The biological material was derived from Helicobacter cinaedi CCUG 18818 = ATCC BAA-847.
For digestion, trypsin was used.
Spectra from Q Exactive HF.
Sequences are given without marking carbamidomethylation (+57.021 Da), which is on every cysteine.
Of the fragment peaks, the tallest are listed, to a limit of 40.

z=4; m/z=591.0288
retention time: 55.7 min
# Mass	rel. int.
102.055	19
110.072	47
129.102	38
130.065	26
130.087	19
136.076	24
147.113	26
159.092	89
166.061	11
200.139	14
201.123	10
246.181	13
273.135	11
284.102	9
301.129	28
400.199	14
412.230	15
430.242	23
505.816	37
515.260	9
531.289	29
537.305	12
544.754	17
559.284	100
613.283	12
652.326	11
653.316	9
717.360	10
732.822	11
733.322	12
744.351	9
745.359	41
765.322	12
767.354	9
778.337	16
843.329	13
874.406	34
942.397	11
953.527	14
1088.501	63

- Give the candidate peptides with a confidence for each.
  RATTEWEVYHPSHDDYQVK
Conf.: 0.99

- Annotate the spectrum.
  y1+ at 147.113 | y2+ at 246.181 | y4+ at 537.305 | y5+ at 652.326 | y6+ at 767.354 | y9+ at 1088.501 | y9++ at 544.754 | y10++ at 613.283 | y12++ at 744.351 | b4+ at 430.242 | b5+ at 559.284 | b6+ at 745.359 | b7+ at 874.406 | y1-H2O+ at 129.102 | y1-NH3+ at 130.087 | b4-H2O+ at 412.230 | a5+ at 531.289 | int YH-CO at 273.135 | int YH at 301.129 | int VYH at 400.199 | immonium E at 102.055 | immonium H at 110.072 | immonium Y at 136.076 | immonium W at 159.092

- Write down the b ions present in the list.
  b4, b5, b6 and b7.

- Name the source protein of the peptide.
  Uncharacterized protein (HCBAA847_0761, A0AAI8MMG8), residues 245 to 263.